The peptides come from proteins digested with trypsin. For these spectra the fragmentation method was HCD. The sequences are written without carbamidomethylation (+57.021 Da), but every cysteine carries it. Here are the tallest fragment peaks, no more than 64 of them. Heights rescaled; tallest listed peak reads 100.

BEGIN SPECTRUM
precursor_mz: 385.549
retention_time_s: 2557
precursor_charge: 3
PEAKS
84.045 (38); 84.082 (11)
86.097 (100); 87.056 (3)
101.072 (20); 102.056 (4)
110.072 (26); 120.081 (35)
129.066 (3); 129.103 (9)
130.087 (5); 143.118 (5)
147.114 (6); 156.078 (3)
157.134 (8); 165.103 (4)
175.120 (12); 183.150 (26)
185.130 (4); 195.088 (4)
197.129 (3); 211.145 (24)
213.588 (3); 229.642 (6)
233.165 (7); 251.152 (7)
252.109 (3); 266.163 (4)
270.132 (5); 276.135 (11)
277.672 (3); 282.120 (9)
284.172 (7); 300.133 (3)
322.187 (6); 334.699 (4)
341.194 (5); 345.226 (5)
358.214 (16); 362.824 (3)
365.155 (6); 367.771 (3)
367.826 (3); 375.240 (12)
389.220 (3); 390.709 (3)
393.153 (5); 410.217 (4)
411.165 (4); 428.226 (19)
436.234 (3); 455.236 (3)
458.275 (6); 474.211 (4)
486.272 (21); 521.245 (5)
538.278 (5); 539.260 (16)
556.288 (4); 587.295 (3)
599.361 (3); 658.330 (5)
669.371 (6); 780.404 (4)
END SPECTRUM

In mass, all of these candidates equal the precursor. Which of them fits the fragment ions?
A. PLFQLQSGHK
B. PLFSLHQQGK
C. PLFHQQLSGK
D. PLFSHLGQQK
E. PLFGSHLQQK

Candidate A. How many b and y ions match? 10 for A, 3 for B, 3 for C, 3 for D and 3 for E.

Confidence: very high
Assignments: L/I immonium at 86.097, Q-NH3 immonium at 84.045, F immonium at 120.081, a2+ at 183.150, H immonium at 110.072, b2+ at 211.145, b4+ at 486.272, Q immonium at 101.072, y4+ at 428.226, y5-NH3+ at 539.260, b3+ at 358.214, K-NH3 immonium at 84.082, internal FQ at 276.135, internal SGH at 282.120, y1-H2O+ at 129.103, y2+ at 284.172, y6+ at 669.371, y1+ at 147.114, a4+ at 458.275, y5-NH3++ at 270.132, y1-NH3+ at 130.087, y3+ at 341.194, y5-H2O+ at 538.278, internal GH at 195.088, y5+ at 556.288, y2-H2O+ at 266.163, y4-H2O+ at 410.217, y7-NH3+ at 780.404, y7-NH3++ at 390.709, b5+ at 599.361, internal LFQ at 389.220